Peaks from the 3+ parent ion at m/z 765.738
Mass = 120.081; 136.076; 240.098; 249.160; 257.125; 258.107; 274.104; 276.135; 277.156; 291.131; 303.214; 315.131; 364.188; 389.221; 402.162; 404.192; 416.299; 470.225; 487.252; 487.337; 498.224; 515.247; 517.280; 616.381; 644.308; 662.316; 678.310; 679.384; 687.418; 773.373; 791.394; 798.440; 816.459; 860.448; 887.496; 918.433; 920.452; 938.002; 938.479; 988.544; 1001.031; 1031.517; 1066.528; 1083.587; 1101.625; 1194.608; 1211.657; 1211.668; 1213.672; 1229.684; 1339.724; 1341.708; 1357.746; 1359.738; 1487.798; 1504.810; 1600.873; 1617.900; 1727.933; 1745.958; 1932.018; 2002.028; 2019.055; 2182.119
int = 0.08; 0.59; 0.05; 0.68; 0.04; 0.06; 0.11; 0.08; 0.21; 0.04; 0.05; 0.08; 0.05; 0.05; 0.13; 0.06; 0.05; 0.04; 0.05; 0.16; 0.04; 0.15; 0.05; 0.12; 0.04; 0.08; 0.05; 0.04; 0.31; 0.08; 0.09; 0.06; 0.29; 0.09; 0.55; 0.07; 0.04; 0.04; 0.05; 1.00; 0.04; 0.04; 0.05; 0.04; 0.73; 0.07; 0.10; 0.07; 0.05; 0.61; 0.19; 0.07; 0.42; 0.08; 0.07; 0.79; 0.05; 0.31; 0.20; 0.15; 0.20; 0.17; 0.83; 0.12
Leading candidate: LYSGEQLFQQLTAEAEALRK (confident)
Modifications: none; Chemical formula: C102H163N27O33; Calculated mass: 2294.1907 Da; Bond coverage: 18 of 19; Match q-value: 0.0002; Taxon: Trichoplusia ni
Identified fragments:
- F immonium, 120.081
- Y immonium, 136.076
- internal EQ-H2O, 240.098
- a2, 249.160
- internal QQ, 257.125
- internal EQ, 258.107
- internal SGE, 274.104
- internal FQ, 276.135
- b2, 277.156
- y2, 303.214
- internal GEQ, 315.131
- b3, 364.188
- internal QLF, 389.221
- internal SGEQ, 402.162
- internal FQQ, 404.192
- y3, 416.299
- y4, 487.337
- internal QLFQ, 517.280
- y5, 616.381
- b6, 678.310
- y12++, 679.384
- y6, 687.418
- b7, 791.394
- y7, 816.459
- y8, 887.496
- b8-H2O, 920.452
- y16++, 938.002
- y9, 988.544
- y18-H2O++, 1001.031
- b9, 1066.528
- y10, 1101.625
- y11-H2O, 1211.668
- y11, 1229.684
- y12-H2O, 1339.724
- y12, 1357.746
- y13-NH3, 1487.798
- y13, 1504.810
- y14-NH3, 1600.873
- y14, 1617.900
- y15-H2O, 1727.933
- y15, 1745.958
- y17, 1932.018
- y18-NH3, 2002.028
- y18, 2019.055
- y19, 2182.119

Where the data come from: The study covers Spodoptera frugiperda and Trichoplusia ni. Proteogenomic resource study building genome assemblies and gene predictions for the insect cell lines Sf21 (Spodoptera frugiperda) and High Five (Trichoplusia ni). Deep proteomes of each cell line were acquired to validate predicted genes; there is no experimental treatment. Sample conditions: strain: High Five; material: cells; extract: tryptic peptides, high pH reversed-phase prefractionated; method: MaxQuant Andromeda peak list, HCD FTMS. Proteins were digested with trypsin. Processing: isotope clusters collapsed and converted to charge 1; other peaks left as measured.